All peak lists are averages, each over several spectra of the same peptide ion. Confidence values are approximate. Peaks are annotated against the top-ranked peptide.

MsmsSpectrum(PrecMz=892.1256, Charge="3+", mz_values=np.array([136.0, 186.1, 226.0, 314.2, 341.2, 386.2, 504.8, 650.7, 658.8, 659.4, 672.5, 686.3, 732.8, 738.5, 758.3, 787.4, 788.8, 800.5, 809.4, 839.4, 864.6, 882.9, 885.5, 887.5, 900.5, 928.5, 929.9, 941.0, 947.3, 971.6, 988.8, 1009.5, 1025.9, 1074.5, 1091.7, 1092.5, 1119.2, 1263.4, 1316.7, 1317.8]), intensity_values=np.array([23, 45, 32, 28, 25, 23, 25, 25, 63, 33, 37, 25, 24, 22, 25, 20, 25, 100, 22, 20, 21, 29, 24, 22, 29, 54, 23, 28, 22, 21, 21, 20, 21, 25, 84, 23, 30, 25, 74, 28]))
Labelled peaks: 672.5 -> y6, 800.5 -> y8, 928.5 -> y9, 1091.7 -> y10, 1316.7 -> y12, 658.8 -> y12++, 732.8 -> y13++, 186.1 -> b2, 314.2 -> b3, 738.5 -> b7, 341.2 -> y3-H2O, 136.0 -> Imm-Y, 1092.5 -> y10 isotope, 1317.8 -> y12 isotope
Putative IDs: {"GQQPN(deam)PDFVLNFPQYQGASILLAR": "80%", "GQQPNPDFVLN(deam)FPQYQGASILLAR": "5%"}
Source protein: 3-isopropylmalate dehydratase small subunit (leuD, P30126)
Location: 54-77

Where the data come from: Sample species: Escherichia coli. The experiment used HCD for fragmentation. Expect fragment mass errors of up to 0.5 m/z.